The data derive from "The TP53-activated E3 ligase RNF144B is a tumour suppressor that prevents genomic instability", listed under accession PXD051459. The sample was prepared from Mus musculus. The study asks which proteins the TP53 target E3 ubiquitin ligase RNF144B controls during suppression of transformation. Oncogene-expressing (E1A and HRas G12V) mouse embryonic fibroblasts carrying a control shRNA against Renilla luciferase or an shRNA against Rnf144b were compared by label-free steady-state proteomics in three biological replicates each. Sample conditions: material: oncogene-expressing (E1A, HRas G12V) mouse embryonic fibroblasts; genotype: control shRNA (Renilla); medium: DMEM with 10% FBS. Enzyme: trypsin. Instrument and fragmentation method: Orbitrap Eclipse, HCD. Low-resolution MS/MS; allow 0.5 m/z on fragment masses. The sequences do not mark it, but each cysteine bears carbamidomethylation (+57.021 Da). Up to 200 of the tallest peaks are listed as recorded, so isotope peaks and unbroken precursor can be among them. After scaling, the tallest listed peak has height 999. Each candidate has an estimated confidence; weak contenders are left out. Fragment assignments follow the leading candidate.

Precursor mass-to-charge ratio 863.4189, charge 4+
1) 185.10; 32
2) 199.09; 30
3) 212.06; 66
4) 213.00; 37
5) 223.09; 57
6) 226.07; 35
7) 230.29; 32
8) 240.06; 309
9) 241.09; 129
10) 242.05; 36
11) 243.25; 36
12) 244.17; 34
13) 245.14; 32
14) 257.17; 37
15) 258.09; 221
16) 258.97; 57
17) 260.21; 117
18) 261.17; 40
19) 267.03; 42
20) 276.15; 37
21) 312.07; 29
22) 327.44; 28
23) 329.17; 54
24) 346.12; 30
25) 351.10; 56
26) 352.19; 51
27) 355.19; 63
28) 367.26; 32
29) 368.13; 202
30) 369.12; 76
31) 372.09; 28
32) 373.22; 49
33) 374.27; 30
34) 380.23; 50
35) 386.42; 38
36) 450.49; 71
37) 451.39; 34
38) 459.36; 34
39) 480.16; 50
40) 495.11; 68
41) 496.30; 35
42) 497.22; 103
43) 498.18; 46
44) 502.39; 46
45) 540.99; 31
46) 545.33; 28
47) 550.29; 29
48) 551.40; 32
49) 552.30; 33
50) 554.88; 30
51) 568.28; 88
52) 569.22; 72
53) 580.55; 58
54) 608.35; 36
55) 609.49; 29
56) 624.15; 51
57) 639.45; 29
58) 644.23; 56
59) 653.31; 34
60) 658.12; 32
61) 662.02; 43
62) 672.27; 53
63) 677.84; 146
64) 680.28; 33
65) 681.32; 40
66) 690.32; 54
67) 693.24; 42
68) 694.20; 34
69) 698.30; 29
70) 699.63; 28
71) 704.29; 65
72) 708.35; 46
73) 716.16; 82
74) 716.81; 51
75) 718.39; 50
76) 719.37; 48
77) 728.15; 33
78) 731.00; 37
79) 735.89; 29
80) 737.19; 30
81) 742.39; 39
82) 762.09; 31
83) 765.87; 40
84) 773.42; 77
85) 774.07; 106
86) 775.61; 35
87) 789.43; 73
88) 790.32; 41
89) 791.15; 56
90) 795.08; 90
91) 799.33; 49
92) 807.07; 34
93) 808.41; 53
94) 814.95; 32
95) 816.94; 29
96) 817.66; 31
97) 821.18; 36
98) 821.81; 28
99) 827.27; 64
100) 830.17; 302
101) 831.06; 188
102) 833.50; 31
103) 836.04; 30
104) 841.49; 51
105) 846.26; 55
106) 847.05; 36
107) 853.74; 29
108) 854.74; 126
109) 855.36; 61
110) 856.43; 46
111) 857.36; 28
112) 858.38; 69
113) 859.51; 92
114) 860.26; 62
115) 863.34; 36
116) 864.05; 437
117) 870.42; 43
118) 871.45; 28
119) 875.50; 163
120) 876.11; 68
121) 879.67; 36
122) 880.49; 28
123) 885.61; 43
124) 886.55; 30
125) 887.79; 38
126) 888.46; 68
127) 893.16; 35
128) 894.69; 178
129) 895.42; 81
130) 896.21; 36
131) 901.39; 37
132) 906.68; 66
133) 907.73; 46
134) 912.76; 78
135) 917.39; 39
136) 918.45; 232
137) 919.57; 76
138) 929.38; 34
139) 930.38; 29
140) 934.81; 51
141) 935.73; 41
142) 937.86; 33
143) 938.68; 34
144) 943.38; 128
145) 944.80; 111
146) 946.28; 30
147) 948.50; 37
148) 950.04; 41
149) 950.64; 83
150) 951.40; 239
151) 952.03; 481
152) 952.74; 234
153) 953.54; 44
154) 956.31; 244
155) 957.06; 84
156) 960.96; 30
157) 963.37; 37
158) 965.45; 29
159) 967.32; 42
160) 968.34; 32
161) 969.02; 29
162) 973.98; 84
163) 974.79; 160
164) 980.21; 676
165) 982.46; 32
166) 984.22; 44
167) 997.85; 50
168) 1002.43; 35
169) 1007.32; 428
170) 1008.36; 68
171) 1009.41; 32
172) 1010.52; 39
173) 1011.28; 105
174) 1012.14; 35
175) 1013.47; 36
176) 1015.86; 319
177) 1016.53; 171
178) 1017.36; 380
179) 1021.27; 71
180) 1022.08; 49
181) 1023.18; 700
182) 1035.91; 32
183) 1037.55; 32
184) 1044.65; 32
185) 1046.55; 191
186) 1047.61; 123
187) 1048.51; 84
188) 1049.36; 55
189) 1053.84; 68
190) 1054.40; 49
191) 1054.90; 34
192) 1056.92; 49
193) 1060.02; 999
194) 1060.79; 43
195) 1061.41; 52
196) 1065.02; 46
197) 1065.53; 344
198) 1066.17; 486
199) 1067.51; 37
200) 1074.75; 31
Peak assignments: y(2) = 260.21 | y(6) = 718.39 | y(7) = 789.43 | y(8) = 918.45 | y(12)++ = 716.16 | y(14)++ = 830.17 | y(15)++ = 894.69 | y(16)++ = 951.40 | y(17)++ = 1015.86 | b(2) = 258.09 | b(8) = 965.45 | b(17)++ = 1011.28 | b(2)-H2O = 240.06 | b(3)-H2O = 368.13 | b(4)-H2O = 497.22 | b(5)-H2O = 568.28 | y(18)++ or y(27)+++ = 1065.53 | y(7) isotope = 790.32 | y(8) isotope = 919.57
Top hit: EQQEAIEHIDEVQNEIDRLNEQ[+0.9840]ASEEILK [0.60] or EQQEAIEHIDEVQNEIDRLN[+0.9840]EQASEEILK [0.35]
Precursor neutral mass: 3449.646 Da